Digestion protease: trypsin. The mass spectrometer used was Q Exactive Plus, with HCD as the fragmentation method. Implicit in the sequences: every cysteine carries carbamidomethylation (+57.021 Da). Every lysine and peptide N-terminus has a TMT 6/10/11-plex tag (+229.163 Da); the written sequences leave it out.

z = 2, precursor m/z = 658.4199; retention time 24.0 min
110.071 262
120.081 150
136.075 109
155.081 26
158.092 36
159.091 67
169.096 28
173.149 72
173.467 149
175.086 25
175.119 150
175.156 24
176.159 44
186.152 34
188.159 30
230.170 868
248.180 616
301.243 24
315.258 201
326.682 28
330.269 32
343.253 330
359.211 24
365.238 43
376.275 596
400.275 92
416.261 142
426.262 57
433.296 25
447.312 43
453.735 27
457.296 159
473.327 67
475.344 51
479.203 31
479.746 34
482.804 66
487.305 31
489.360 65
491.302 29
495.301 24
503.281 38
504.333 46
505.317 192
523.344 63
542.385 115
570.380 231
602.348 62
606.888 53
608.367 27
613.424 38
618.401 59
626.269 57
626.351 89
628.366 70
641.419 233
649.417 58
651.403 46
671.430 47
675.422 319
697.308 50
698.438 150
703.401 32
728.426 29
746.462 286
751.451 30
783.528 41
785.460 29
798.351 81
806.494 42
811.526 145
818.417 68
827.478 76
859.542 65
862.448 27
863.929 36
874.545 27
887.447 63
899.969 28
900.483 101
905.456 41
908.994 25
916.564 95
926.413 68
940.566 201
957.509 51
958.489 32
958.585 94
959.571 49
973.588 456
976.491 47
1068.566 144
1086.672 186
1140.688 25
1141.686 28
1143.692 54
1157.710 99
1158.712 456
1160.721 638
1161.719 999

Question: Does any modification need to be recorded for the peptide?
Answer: The answer is no.

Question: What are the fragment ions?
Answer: 376.275 [y1]; 505.317 [y2]; 618.401 [y3]; 675.422 [y4]; 746.462 [y5]; 859.542 [y6]; 916.564 [y7]; 973.588 [y8]; 343.253 [b1]; 400.275 [b2]; 457.296 [b3]; 570.380 [b4]; 641.419 [b5]; 698.438 [b6]; 811.526 [b7]; 940.566 [b8]; 487.305 [y2-H2O]; 315.258 [a1]; 542.385 [a4]; 613.424 [a5]; 783.528 [a7]; 649.417 [p-H2O^2]; 230.170 [whole tag]

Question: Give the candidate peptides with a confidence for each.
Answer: LGGLAGIEK
Match confidence: 0.99
Other contenders: nothing close